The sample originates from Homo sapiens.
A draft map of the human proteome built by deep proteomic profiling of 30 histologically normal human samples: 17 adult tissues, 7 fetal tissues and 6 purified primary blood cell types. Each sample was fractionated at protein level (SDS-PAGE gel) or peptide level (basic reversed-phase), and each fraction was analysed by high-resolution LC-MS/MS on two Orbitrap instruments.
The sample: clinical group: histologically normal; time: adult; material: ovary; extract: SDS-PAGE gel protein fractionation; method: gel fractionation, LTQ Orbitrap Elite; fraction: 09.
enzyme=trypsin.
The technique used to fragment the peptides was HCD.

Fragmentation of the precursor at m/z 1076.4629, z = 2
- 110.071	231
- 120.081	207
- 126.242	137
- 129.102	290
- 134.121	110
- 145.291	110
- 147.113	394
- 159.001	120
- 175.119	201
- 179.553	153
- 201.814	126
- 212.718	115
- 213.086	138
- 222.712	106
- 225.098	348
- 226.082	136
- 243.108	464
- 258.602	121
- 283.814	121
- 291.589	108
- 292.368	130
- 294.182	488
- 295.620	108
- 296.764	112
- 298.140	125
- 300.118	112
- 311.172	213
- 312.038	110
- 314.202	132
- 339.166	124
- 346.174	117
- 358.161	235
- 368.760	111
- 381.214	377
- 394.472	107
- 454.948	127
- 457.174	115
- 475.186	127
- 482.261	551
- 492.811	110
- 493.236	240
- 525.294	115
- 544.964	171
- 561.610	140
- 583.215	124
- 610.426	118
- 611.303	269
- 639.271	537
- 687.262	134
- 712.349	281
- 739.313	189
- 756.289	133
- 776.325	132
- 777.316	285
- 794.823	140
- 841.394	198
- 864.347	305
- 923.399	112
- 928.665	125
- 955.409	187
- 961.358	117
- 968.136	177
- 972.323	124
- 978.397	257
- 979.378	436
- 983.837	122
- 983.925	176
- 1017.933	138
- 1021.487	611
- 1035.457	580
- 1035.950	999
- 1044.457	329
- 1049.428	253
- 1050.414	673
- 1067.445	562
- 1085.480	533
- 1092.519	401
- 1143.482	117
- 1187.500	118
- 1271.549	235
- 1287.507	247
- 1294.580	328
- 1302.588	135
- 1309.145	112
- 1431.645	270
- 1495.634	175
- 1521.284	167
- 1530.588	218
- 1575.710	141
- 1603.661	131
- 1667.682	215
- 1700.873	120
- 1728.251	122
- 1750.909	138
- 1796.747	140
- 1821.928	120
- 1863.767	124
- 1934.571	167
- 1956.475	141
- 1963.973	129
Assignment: QNLEGDHSDAPM[Oxidation]ETETSFK
Assignment confidence: 0.99
Mods: oxidation on M12 | Monoisotopic mass: 2150.9062 Da | Error: +2.3 ppm | Share of listed intensity explained: 53% | Backbone bonds with an ion: 12 of 18 | Protein match: Heat shock 70 kDa protein 4L (HSPA4L, O95757) | Taxon: Homo sapiens | Order not shown by the fragments: Q1-N2, L3-E4, G5-D6, H7-S8, D9-A10, P11-M12
Labelled peaks: 110.07 is immonium H, 120.08 is immonium F, 129.10 is y1-H2O, 147.11 is y1, 225.10 is b2-H2O, 226.08 is b2-NH3, 243.11 is b2, 294.18 is y2, 339.17 is b3-NH3, 381.21 is y3, 475.19 is internal PM[Oxidation]ET, 482.26 is y4, 611.30 is y5, 639.27 is b6-H2O, 712.35 is y6, 739.31 is y13-H2O(2+), 776.33 is b7-H2O, 777.32 is b7-NH3, 841.39 is y7, 864.35 is b8-NH3, 955.41 is y17(2+), 978.40 is b9-H2O, 979.38 is b9-NH3, 1021.49 is y9-CH4SO, 1044.46 is prec-CH4SO(2+), 1049.43 is b10-H2O, 1050.41 is b10-NH3, 1067.45 is b10, 1085.48 is y9, 1092.52 is y10-CH4SO, 1271.55 is y11, 1294.58 is y12-CH4SO, 1431.65 is y13-CH4SO, 1495.63 is y13, 1667.68 is y15